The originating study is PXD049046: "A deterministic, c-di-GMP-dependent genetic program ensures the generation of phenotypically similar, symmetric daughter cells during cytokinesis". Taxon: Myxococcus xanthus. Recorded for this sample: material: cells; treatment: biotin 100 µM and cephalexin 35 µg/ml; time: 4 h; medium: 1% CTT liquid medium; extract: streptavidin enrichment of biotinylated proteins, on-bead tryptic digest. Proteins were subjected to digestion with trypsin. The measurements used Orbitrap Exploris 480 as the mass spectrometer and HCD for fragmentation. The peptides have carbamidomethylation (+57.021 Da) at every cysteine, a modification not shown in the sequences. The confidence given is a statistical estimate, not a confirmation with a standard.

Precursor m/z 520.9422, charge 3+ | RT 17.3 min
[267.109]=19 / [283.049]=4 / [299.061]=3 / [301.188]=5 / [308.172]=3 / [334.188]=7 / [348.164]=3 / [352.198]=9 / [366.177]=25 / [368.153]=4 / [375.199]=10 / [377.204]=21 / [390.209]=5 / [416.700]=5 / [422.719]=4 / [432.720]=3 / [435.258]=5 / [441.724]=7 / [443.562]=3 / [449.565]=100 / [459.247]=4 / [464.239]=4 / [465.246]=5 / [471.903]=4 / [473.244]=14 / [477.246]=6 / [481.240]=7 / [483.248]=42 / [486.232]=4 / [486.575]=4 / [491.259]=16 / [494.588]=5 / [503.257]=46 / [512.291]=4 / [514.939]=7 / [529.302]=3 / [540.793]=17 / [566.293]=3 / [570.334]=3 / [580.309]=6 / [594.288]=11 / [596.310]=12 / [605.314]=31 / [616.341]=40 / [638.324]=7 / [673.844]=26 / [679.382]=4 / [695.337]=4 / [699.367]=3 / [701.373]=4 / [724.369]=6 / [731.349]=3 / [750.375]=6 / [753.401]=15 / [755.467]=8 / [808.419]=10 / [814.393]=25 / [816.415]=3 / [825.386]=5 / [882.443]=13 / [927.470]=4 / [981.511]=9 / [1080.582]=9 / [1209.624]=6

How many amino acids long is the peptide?
Residue count: 13.

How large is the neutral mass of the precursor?
Applying (m/z − 1.00728) × 3 yields 1559.805 Da.

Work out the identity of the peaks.
y3 +EAR	375.199
y4 +Q	503.257
y5 +L	616.341
y6 +H	753.401
y6++	377.204
y7 +E	882.443
y7++	441.724
y8 +V	981.511
y8++	491.259
y9 +V	1080.582
y9++	540.793
y10 +E	1209.624
y10++	605.314
y11++ +H	673.844
y11+++	449.565
y12++ +T	724.369
y12+++	483.248
b3 +LTH	352.198
b4 +E	481.240
b5 +V	580.309
b6 +V	679.382
b7 +E	808.419
b8++ +H	473.244
y4-NH3	486.232
y7-H2O++	432.720
y10-H2O++	596.310
b3-H2O	334.188
b8-H2O	927.470
b8-H2O++	464.239
p-H2O+++	514.939
int HE	267.109
int HEV-H2O	348.164
int HEV	366.177
int THE	368.153
int HEVV	465.246

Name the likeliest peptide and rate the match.
LTHEVVEHLQEAR 0.99